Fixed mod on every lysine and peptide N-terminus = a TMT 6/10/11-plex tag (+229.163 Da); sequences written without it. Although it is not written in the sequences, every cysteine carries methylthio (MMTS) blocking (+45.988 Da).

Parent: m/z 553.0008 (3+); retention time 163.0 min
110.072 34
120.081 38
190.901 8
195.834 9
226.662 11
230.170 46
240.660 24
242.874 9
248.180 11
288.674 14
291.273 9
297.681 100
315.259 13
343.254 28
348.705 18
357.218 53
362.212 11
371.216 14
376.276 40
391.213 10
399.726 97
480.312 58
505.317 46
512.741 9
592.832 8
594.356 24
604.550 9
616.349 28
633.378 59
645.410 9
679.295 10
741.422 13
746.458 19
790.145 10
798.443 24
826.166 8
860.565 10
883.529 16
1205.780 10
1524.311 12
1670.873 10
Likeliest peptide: IHNFGLIQEK
Conf.: 0.99
Mods: only the fixed ones | Monoisotopic mass: 1655.9765 Da | Precursor mass error: +2.5 ppm | Matched intensity: 75% | Bond coverage: 9 of 9 | From protein: Very long-chain specific acyl-CoA dehydrogenase, mitochondrial (ACADVL, G1SS41) | Organism: Oryctolagus cuniculus
Peaks accounted for: 297.681 [b3++]; 399.726 [b5++]; 633.378 [y3]; 480.312 [b2]; 230.170 [cleaved tag]; 505.317 [y2]; 376.276 [y1]; 120.081 [Imm-F]; 110.072 [Imm-H]; 343.254 [b1]; 616.349 [y3-NH3]; 240.660 [b2++]; 594.356 [b3]; 798.443 [b5]; 746.458 [y4]; 371.216 [b4++]; 288.674 [b3-H2O++]; 741.422 [b4]; 315.259 [a1]; 362.212 [b4-H2O++]; 391.213 [b5-NH3++]

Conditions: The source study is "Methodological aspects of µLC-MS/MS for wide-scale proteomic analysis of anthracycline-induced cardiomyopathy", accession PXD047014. Organism(s): Oryctolagus cuniculus. Sample conditions: strain: New Zealand White; material: left ventricular myocardium; tmt channels: daunorubicin-treated and saline control, 3 animals each. The protease used was trypsin. The instrument in this experiment was Q Exactive; ions were fragmented by HCD.